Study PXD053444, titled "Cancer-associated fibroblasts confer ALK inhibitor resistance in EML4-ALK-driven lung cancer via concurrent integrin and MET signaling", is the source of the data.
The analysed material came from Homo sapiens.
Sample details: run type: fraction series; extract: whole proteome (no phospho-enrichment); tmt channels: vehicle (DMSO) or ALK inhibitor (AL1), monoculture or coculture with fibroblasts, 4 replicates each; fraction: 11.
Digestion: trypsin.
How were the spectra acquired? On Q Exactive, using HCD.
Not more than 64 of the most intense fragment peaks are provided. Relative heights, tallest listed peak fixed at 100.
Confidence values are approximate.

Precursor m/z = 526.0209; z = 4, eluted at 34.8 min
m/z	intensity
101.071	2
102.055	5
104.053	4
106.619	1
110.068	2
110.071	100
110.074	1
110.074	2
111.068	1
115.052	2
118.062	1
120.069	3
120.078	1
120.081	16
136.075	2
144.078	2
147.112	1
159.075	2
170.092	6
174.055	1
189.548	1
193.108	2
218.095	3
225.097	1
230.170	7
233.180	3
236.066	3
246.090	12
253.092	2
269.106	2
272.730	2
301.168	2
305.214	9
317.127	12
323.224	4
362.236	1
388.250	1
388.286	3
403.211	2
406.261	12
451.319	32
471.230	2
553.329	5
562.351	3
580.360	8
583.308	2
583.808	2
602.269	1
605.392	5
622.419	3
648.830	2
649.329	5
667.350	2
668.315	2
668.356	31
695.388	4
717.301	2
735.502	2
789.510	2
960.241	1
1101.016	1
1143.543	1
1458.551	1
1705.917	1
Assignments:
101.071	Imm-Q
102.055	Imm-E
104.053	Imm-M
110.071	Imm-H
120.081	Imm-F
225.097	internal-DH-CO
253.092	internal-DH
269.106	internal-HM
305.214	intact tag
403.211	b4²⁺
406.261	b1
451.319	y1
471.230	internal-ARQD
553.329	b2
562.351	y2-H2O
580.360	y2
583.308	y7²⁺
583.808	y7²⁺ isotope
648.830	y8²⁺
668.356	b3
695.388	y3
Candidates:
* (tmtpro)-TFDHMARQDDEK(tmtpro) (99%)
Precursor error: -0.5 ppm; Matched intensity: 68%; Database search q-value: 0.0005; Source protein: NudC domain-containing protein 3 (NUDCD3, Q8IVD9); Location: 68-79; Observed mass: 2100.054 Da; Stretches of unproven order: A6-D9